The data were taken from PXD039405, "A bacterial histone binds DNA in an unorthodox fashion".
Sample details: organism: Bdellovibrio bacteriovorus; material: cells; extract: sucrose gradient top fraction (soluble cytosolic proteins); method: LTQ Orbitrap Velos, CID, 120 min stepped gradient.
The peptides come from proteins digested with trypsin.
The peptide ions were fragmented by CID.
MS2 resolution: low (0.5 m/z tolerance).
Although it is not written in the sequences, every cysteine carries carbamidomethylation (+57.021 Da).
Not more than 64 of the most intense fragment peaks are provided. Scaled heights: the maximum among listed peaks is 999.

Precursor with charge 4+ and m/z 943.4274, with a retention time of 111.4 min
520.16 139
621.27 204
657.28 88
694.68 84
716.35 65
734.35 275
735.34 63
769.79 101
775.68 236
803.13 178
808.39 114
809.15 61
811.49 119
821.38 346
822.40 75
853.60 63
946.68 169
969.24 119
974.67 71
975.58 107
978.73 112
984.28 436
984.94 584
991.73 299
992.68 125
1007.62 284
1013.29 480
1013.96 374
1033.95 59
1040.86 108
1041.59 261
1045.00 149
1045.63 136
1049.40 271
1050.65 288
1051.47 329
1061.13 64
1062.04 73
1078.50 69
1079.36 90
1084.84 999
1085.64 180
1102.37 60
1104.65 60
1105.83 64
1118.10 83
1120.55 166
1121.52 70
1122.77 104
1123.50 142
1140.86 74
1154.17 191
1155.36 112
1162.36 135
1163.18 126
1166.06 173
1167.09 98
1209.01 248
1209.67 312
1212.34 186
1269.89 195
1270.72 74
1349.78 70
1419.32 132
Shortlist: {"GRDEAQPMGDDAHSAM[+15.9949]PAQVQDVDLADISLTDEEK": "likely, 80%", "GRDEAQPM[+15.9949]GDDAHSAMPAQVQDVDLADISLTDEEK": "long shot, 20%"}
Protein match: Transcription termination factor Rho (rho, A0A1Z3NDS0)
Measured neutral mass: 3769.680 Da
Peak assignments, assuming the first:
y4: 520.16
y5: 621.27
b6: 657.28
y6-H2O: 716.35
y6: 734.35
y6 isotope: 735.34
b15++: 769.79
y7: 821.38
y7 isotope: 822.40
b27+++: 946.68
b28+++: 984.28
b19++: 991.73
b29+++: 1013.29
b20++: 1040.86
y9: 1049.40
b31+++: 1084.84
y10: 1120.55
y10 isotope: 1121.52
b22++: 1162.36
b23++: 1212.34
b27++: 1419.32